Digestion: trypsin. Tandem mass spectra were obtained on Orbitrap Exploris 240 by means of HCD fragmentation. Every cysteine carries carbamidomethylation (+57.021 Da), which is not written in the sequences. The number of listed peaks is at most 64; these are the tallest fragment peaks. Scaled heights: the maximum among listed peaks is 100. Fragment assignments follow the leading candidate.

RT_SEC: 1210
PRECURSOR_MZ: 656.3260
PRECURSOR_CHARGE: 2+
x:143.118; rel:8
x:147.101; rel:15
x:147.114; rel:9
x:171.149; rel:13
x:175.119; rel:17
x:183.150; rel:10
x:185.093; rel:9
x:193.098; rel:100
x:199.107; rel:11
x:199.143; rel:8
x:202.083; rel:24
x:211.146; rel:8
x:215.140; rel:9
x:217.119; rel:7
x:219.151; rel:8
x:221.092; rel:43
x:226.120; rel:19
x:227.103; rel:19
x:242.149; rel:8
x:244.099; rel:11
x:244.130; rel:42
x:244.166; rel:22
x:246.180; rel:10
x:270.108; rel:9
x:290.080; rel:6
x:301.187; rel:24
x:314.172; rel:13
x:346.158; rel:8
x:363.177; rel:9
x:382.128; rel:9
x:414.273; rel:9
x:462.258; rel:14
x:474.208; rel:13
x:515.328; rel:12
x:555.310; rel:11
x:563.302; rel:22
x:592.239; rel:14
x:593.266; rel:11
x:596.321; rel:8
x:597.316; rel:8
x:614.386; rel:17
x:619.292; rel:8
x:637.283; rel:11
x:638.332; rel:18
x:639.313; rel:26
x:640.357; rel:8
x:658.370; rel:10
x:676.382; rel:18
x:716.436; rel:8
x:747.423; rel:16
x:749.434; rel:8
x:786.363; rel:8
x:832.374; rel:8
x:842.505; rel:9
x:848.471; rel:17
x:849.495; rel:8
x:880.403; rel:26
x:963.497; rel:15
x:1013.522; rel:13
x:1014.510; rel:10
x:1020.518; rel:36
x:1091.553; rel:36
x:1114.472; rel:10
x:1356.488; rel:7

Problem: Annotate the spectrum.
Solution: y1 +K = 147.114, y2 +V = 246.180, y4 +SE = 462.258, y5 +T = 563.302, y6 +I = 676.382, y7 +A = 747.423, y8 +T = 848.471, y9 +D = 963.497, y10 +G = 1020.518, y11 +A = 1091.553, b2 +GY = 221.092, y6-H2O = 658.370, y12-NH3^2 = 619.292, b9-H2O = 832.374, a2 = 193.098

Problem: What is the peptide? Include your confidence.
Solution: GYAGDTAITSEVK
ID confidence: almost certain, 99%
Not ruled out: none found